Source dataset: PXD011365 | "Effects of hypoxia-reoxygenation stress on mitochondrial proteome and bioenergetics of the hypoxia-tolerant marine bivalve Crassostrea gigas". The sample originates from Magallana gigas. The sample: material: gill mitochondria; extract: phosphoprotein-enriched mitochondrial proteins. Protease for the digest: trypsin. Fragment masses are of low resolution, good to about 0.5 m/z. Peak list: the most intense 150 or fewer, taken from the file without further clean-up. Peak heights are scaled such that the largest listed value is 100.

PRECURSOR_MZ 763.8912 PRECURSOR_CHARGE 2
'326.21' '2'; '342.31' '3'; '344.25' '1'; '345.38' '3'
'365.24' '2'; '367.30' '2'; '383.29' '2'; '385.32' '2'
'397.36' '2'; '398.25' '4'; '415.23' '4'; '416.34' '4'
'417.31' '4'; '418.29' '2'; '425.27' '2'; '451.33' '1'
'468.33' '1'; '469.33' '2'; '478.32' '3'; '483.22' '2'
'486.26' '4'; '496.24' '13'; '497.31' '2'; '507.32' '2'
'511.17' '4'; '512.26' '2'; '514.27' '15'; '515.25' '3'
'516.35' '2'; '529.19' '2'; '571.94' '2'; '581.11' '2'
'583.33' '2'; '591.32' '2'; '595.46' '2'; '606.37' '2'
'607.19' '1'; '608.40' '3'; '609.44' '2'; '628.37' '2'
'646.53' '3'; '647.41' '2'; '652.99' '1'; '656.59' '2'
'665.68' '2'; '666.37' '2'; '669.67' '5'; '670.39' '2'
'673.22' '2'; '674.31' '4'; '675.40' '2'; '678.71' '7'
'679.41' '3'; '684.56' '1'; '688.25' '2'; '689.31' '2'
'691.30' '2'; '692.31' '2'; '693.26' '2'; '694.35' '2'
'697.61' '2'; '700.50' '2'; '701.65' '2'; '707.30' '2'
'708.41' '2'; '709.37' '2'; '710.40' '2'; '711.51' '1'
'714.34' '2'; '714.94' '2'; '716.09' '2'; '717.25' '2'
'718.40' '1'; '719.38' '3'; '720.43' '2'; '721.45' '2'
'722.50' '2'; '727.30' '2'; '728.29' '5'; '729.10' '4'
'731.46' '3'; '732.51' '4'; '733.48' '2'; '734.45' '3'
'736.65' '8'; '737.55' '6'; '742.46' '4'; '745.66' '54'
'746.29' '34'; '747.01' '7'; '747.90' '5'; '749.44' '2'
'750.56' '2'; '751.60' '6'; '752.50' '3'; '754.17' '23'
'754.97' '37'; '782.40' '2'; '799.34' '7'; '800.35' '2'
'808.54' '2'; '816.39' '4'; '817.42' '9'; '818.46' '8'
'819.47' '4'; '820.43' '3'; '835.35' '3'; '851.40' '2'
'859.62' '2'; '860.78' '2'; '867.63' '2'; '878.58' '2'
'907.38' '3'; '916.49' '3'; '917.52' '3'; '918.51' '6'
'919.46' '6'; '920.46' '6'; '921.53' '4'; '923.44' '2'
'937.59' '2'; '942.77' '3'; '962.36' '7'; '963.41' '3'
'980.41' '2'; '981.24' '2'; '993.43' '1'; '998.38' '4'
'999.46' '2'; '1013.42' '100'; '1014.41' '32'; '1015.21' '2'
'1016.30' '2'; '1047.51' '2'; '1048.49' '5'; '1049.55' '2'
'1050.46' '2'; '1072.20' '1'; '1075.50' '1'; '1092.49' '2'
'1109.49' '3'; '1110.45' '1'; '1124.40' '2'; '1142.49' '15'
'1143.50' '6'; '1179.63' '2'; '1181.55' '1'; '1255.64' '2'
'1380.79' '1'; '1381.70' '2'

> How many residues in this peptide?
The peptide is 13 residues long.

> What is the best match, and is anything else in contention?
VATLEPSYNEYIK [99%]

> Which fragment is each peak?
367.30 b4-H2O, 486.26 a5, 496.24 b5-H2O, 497.31 b5-H2O M+1, 514.27 b5, 515.25 b5 M+1, 666.37 y5, 754.97 precursor-H2O 2+, 916.49 y7, 1013.42 y8, 1014.41 y8 M+1, 1142.49 y9, 1143.50 y9 M+1

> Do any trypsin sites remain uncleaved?
The peptide contains none.

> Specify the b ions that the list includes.
b5.

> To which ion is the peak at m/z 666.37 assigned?
The ion at m/z 666.37 is y5, corresponding to the last 5 residues (NEYIK), charge 1+.

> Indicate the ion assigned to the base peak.
At m/z 1013.42: y8, corresponding to the last 8 residues (PSYNEYIK), charge 1+.